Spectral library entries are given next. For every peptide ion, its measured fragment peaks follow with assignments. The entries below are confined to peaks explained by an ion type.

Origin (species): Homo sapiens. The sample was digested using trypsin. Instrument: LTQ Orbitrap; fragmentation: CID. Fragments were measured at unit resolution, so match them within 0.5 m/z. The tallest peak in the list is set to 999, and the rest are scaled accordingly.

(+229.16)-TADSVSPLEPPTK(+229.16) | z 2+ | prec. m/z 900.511
- 1283.69;86 <y10>
- 1129.58;482 <b9>
- 1097.55;44 <y8>
- 1010.63;118 <y7>
- 1000.48;69 <b8>
- 800.53;49 <y5>
- 790.37;225 <b6>
- 782.48;58 <y5-H2O>
- 703.37;130 <b5>
- 671.34;999 <y4>
- 604.28;91 <b4>
- 574.37;69 <y3>
- 518.26;98 <b3+i>
- 517.21;263 <b3>
- 477.32;45 <y2>
Estimated confidence: 99%

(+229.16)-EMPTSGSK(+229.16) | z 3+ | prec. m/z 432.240
- 689.34;13 <b4+i>
- 688.27;22 <b4>
- 520.33;25 <y3>
- 426.46;999 <p-H2O(3+)>
- 375.99;88 <y1>
Estimated confidence: 99%

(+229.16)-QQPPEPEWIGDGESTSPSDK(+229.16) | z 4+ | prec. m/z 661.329
- 1035.50;181 <b7>
- 917.58;384 <y15(2+)>
- 847.29;105 <b13(2+)>
- 809.33;879 <b5>
- 804.38;117 <y13(2+)>
- 762.31;150 <y5>
- 711.68;351 <y12(2+)>
- 696.48;124 <b10(2+)>
- 676.48;374 <y4+i>
- 675.32;999 <y4>
- 654.84;254 <y11(2+)>
- 626.49;115 <y10(2+)>
- 578.30;132 <y3>
- 491.29;103 <y2>
- 487.32;105 <b2+i>
- 486.27;482 <b2>
- 381.84;171 <y5(2+)>
- 376.17;115 <y1>
- 338.30;692 <y4(2+)>
Estimated confidence: 99%

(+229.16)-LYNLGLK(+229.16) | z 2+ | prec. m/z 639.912
- 937.63;172 <y6+i>
- 936.57;660 <y6>
- 904.43;84 <b6+i>
- 903.43;247 <b6>
- 790.39;209 <b5>
- 773.41;416 <y5>
- 772.37;153 <b5-H2O>
- 659.40;292 <y4>
- 631.30;999 <p-H2O(2+)>
- 546.31;675 <y3>
- 506.25;311 <b2>
- 489.28;155 <y2>
- 376.24;438 <y1>
- 343.26;342 <b1>
- 315.22;174 <a1>
Estimated confidence: 99%